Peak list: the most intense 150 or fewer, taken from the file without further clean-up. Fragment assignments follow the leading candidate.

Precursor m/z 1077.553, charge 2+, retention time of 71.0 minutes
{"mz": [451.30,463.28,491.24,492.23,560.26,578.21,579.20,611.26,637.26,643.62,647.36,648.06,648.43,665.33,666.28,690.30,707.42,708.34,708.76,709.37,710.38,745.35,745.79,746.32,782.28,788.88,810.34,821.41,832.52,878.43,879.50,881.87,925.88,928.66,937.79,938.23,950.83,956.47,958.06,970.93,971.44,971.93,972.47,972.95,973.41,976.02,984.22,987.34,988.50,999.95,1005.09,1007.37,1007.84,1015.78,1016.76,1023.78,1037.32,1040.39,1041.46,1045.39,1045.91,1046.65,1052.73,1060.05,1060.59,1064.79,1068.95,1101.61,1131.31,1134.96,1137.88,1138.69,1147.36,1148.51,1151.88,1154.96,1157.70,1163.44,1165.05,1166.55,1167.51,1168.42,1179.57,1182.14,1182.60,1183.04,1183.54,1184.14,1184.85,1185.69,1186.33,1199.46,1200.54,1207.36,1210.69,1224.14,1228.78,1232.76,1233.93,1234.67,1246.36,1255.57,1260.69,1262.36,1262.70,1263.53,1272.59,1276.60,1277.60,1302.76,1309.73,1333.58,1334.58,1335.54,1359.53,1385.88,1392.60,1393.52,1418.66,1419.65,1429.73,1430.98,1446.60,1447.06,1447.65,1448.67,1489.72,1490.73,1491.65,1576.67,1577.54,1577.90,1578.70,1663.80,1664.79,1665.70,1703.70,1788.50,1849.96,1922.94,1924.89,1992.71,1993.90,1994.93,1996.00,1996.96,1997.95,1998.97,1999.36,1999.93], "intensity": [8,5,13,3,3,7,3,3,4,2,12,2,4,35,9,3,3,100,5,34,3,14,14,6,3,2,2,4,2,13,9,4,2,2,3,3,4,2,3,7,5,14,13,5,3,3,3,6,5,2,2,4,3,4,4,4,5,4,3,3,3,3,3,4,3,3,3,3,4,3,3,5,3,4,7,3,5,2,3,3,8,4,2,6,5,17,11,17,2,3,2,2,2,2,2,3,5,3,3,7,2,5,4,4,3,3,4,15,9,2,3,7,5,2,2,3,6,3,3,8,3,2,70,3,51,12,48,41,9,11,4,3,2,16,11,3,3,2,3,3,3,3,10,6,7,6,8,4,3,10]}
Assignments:
451.30: y1+ +K[TMTpro]
611.26: y2+ +C[Carbamidomethyl]
708.34: y3+ +P
821.41: y4+ +L
878.43: y5+ +G
1167.51: y7+ +C[Carbamidomethyl]E
1392.60: y9+ +PQ
1489.72: y10+ +P
745.79: y10++
1576.67: y11+ +S
1663.80: y12+ +S
491.24: b1+ +[TMTpro]-W
578.21: b2+ +S
665.33: b3+ +S
1276.60: b8+
1333.58: b9+ +G
1446.60: b10+ +L
1703.70: b12+ +PC[Carbamidomethyl]
690.30: y3-H2O+
560.26: b2-H2O+
647.36: b3-H2O+
463.28: a1+
637.26: a3+
492.23: b1+ iso1
579.20: b2+ iso1
666.28: b3+ iso1
879.50: y5+ iso1
1168.42: y7+ iso1
1334.58: b9+ iso1
1393.52: y9+ iso1
1490.73: y10+ iso1
1577.54: y11+ iso1
1664.79: y12+ iso1
Rank 1: [TMTpro]-WSSPPQC[Carbamidomethyl]EGLPC[Carbamidomethyl]K[TMTpro]
Conf.: high
Modifications: a TMTpro tag on the N-terminus, carbamidomethylation on C7, carbamidomethylation on C12 and a TMTpro tag on K13
Theoretical neutral mass: 2153.0895 Da
Intensity explained: 46%
Protein match: Complement factor H (CFH, H9H3P6)
Species: Macaca mulatta
Order not fixed by the main ion series: P5-Q6, C7-E8

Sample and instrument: Species: Macaca mulatta. Adult male rhesus macaques consumed daily THC edibles with stepwise dose increases, then stopped THC; each animal served as its own control. Seminal fluid was sampled before THC, at moderate and heavy THC doses, and after discontinuation, and compared by TMT quantitative proteomics. Sample conditions: run type: fraction series; material: seminal fluid; mixed conditions: pre-THC, moderate THC, heavy THC and post-discontinuation samples plus pooled reference. The peptides result from digestion with trypsin. Which instrument? Orbitrap Fusion. Fragment m/z values are accurate only to about 0.5.